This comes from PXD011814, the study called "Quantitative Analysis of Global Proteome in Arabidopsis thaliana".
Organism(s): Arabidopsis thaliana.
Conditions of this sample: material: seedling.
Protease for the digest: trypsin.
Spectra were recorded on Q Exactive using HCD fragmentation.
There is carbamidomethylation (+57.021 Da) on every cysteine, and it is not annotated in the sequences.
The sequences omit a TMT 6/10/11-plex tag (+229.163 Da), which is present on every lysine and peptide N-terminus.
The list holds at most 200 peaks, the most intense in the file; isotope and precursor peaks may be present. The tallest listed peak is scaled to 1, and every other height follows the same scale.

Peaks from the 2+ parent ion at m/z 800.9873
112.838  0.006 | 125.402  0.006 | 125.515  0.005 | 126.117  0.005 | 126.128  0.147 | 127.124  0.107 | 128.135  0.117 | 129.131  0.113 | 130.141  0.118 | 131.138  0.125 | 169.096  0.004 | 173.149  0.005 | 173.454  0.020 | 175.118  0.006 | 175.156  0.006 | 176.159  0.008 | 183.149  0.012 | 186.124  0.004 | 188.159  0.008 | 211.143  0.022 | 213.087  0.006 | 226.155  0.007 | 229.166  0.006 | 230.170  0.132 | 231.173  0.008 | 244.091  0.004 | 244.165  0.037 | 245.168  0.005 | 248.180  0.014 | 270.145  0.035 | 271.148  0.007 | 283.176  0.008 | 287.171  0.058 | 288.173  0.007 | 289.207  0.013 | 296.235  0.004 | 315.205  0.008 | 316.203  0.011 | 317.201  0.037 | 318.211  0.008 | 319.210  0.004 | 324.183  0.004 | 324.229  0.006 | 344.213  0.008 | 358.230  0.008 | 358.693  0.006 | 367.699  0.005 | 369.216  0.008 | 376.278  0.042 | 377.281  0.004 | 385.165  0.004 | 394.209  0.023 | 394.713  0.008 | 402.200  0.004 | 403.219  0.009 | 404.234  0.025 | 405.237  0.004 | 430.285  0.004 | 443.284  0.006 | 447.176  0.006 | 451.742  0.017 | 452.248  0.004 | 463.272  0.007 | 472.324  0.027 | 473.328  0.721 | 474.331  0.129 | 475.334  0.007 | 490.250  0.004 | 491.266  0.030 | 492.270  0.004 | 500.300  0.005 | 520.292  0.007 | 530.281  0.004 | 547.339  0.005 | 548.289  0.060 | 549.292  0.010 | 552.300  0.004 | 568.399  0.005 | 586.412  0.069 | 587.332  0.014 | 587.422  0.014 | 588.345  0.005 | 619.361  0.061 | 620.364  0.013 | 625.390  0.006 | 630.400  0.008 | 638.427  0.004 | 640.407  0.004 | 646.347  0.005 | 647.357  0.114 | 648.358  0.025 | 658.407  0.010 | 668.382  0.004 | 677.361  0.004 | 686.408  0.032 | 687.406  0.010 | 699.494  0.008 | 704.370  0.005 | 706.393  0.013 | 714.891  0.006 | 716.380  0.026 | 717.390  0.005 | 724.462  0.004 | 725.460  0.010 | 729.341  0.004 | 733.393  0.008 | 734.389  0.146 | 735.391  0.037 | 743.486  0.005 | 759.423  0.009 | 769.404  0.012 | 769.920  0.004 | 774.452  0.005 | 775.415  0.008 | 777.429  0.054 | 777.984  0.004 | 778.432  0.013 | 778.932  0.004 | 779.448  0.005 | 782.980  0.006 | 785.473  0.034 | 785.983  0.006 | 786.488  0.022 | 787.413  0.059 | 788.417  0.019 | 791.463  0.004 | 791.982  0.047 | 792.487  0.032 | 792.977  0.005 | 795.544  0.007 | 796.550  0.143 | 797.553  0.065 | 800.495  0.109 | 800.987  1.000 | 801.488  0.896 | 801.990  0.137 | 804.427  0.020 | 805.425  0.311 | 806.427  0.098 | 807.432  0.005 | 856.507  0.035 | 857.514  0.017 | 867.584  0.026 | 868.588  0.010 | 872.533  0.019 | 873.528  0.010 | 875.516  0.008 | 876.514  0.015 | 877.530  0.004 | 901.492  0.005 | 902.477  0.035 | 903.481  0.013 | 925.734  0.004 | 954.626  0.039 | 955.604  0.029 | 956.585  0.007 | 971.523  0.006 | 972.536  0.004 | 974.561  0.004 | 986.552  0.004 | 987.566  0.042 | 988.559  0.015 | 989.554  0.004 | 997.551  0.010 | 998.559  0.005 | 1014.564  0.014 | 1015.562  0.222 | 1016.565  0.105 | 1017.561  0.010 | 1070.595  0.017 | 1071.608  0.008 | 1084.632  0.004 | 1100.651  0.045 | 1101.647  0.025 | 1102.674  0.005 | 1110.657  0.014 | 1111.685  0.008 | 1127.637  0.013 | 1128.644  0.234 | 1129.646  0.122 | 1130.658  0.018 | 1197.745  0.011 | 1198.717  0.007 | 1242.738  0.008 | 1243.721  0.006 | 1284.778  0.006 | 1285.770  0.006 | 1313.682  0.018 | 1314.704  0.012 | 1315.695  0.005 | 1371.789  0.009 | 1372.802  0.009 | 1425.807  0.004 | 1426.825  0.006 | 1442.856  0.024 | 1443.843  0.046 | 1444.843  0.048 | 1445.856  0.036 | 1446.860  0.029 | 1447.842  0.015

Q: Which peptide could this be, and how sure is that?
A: SSSGVSAPLIPK
Probability correct: 0.99

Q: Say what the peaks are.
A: 126.117 (reporter) | 126.128 (reporter) | 127.124 (reporter) | 128.135 (reporter) | 129.131 (reporter) | 130.141 (reporter) | 131.138 (reporter) | 169.096 (internal AP) | 183.149 (internal PL-CO) | 211.143 (internal PL) | 230.170 (intact tag) | 231.173 (intact tag M+1) | 289.207 (a1+) | 317.201 (b1+) | 324.229 (internal PLI) | 369.216 (internal SAPL) | 376.278 (y1+) | 377.281 (y1+ M+1) | 404.234 (b2+) | 405.237 (b2+ M+1) | 463.272 (a3+) | 473.328 (y2+) | 474.331 (y2+ M+1) | 475.334 (y2+ M+2) | 491.266 (b3+) | 492.270 (b3+ M+1) | 520.292 (a4+) | 530.281 (b4-H2O+) | 547.339 (y9-NH3++) | 548.289 (b4+) | 549.292 (b4+ M+1) | 568.399 (y3-H2O+) | 586.412 (y3+) | 619.361 (a5+) | 620.364 (a5+ M+1) | 647.357 (b5+) | 648.358 (b5+ M+1) | 699.494 (y4+) | 706.393 (a6+) | 716.380 (b6-H2O+) | 734.389 (b6+) | 735.391 (b6+ M+1) | 777.429 (a7+) | 778.432 (a7+ M+1) | 787.413 (b7-H2O+) | 788.417 (b7-H2O+ M+1) | 791.982 (precursor-H2O++) | 792.487 (precursor-H2O++ M+1) | 796.550 (y5+) | 797.553 (y5+ M+1) | 800.987 (precursor++) | 801.488 (precursor++ M+1) | 801.990 (precursor++ M+2) | 805.425 (b7+) | 806.427 (b7+ M+1) | 807.432 (b7+ M+2) | 867.584 (y6+) | 868.588 (y6+ M+1) | 902.477 (b8+) | 903.481 (b8+ M+1) | 954.626 (y7+) | 987.566 (a9+) | 997.551 (b9-H2O+) | 998.559 (b9-H2O+ M+1) | 1015.562 (b9+) | 1016.565 (b9+ M+1) | 1017.561 (b9+ M+2) | 1100.651 (a10+) | 1101.647 (a10+ M+1) | 1128.644 (b10+) | 1129.646 (b10+ M+1) | 1130.658 (b10+ M+2) | 1197.745 (y10+) | 1284.778 (y11+)

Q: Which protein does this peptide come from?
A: Copper transporter 5 (COPT5, Q93VM8), residues 66 to 77.